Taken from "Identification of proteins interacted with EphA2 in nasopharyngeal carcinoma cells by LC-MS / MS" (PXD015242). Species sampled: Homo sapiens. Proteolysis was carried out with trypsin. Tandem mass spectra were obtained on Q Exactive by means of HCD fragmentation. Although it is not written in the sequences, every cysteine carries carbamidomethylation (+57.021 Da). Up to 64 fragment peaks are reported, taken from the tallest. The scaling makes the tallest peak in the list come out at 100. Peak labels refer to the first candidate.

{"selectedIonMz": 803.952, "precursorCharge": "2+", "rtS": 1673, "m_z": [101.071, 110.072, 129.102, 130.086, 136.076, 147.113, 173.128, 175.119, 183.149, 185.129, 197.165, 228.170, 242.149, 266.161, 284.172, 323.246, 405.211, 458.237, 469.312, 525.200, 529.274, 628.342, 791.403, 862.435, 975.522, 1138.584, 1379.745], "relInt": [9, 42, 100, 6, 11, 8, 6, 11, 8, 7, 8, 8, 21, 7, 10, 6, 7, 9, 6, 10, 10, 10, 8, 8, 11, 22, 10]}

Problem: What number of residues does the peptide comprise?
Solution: Residues: 14.

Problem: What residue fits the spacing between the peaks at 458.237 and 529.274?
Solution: The spacing comes out at 71.037. That corresponds to alanine (A), residue mass 71.037.

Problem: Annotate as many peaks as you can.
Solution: 129.10: y1-H2O | 110.07: imm H | 1138.58: y10 | 242.15: int(IQ) | 136.08: imm Y | 975.52: y9 | 529.27: y5 | 628.34: y6 | 1379.75: y12 | 284.17: y2 | 458.24: y4 | 101.07: imm Q | 862.44: y8 | 791.40: y7 | 147.11: y1 | 228.17: b2 | 405.21: int(IQY) | 185.13: int(LA) | 266.16: y2-H2O | 323.25: b3-H2O | 469.31: b4 | 130.09: y1-NH3

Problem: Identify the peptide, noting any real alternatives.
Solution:
- KVIQYLAYVASSHK (confident)